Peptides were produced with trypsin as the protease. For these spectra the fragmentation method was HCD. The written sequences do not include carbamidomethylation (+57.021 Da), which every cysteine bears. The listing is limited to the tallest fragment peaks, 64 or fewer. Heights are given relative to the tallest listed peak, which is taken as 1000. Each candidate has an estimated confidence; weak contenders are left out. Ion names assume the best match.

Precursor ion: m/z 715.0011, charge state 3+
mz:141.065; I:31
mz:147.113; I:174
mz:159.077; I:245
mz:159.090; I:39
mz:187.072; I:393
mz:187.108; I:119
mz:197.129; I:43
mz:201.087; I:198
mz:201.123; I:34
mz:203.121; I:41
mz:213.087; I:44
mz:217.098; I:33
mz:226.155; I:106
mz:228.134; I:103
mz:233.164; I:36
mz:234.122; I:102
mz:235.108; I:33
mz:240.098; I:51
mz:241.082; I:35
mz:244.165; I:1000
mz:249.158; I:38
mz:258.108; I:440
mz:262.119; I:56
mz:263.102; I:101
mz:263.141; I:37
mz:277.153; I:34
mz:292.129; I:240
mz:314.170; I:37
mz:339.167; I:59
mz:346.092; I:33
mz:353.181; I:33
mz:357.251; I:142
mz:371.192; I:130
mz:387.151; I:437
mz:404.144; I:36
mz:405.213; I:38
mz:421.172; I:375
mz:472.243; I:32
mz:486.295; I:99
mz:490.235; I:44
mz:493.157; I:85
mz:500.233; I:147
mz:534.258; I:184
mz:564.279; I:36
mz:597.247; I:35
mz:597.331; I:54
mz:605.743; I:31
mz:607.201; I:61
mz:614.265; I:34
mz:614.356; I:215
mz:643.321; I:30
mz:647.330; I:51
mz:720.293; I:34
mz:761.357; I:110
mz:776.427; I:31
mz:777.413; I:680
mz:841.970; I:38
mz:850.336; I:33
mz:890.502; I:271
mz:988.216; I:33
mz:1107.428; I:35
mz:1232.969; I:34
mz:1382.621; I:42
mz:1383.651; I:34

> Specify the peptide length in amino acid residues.
18 residues in total.

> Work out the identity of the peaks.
{"y1": 147.113, "y2": 244.165, "y3": 357.251, "y4": 486.295, "y5": 614.356, "y6": 777.413, "y7": 890.502, "y11": 1382.621, "b2": 187.072, "b3": 258.108, "b4": 387.151, "b5": 500.233, "b7": 761.357, "y2-H2O": 226.155, "y5-NH3": 597.331, "b3-H2O": 240.098, "b6-NH3": 597.247, "a2": 159.077, "a5": 472.243, "AE internal": 201.087, "IN internal": 228.134, "NF-CO internal": 234.122, "FD-CO internal": 235.108, "LY-CO internal": 249.158, "NF internal": 262.119, "FD internal": 263.102, "LY internal": 277.153, "YQ internal": 292.129, "AEI internal": 314.170, "QEI-H2O internal": 353.181, "QEI internal": 371.192, "LYQ internal": 405.213, "YQE internal": 421.172, "FDDD internal": 493.157, "LYQE internal": 534.258}

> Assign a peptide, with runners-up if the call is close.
{"DAAEINFDDDFLYQEIPK": "99%"}

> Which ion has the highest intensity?
It is y2 at m/z 244.165: the last 2 residues (PK), charge 1+.